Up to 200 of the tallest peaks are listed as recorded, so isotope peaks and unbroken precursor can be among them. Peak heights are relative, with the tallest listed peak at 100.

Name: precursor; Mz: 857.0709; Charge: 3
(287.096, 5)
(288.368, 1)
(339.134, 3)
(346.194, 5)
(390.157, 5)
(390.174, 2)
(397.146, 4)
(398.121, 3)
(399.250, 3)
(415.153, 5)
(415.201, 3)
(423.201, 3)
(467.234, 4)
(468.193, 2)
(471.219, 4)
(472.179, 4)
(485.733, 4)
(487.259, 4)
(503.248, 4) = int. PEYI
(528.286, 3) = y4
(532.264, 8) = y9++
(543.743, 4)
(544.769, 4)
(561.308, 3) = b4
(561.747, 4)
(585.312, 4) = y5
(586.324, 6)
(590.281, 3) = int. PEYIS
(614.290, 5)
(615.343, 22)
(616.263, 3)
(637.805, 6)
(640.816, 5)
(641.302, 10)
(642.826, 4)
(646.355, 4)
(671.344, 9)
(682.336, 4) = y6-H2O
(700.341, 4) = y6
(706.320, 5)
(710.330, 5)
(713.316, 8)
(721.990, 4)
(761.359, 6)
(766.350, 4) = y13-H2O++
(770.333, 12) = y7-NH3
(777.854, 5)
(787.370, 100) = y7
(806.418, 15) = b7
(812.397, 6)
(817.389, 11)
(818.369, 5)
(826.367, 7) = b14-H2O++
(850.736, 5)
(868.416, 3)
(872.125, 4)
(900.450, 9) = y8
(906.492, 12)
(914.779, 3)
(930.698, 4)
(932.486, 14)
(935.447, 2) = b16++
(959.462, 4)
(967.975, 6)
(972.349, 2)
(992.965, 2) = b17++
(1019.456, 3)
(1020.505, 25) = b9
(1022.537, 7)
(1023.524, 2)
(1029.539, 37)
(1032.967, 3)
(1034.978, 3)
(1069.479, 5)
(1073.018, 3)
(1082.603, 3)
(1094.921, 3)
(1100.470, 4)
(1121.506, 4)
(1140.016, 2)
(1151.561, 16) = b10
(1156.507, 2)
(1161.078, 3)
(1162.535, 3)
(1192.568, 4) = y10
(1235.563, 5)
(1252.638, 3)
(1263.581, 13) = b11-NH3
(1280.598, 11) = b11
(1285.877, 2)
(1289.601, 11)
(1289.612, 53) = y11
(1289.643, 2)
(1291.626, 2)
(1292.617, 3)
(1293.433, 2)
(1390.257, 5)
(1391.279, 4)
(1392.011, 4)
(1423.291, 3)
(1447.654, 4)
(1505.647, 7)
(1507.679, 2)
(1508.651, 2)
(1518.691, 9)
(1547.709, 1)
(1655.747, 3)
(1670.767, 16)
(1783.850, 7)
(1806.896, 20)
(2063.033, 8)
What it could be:
1. RLQYGTSVDMEPEYISDGPQQR, probability 99%
Calculated mass: 2568.1915 Da
Mass error: -0.2 ppm
Share of listed intensity explained: 39%
Bond coverage: 12 of 21
From protein: Cytosolic 5'-nucleotidase 1B (Nt5c1b, Q91YE9)
Protein positions: 208-229
Species: Mus musculus
Observed mass: 2568.191 Da
Stretches of unproven order: R1-Y4, G5-S7, V8-D9, P19-R22

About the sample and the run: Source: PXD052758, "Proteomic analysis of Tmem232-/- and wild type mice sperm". Organism(s): Mus musculus. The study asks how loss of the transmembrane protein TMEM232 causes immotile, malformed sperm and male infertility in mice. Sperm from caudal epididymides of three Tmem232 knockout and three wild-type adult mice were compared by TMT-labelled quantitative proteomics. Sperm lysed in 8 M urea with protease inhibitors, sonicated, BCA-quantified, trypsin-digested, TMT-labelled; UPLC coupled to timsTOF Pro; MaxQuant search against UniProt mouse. The peptides come from proteins digested with trypsin. Measured on timsTOF Pro. Fragment peaks have been charge-reduced to 1+ wherever their charge could be determined.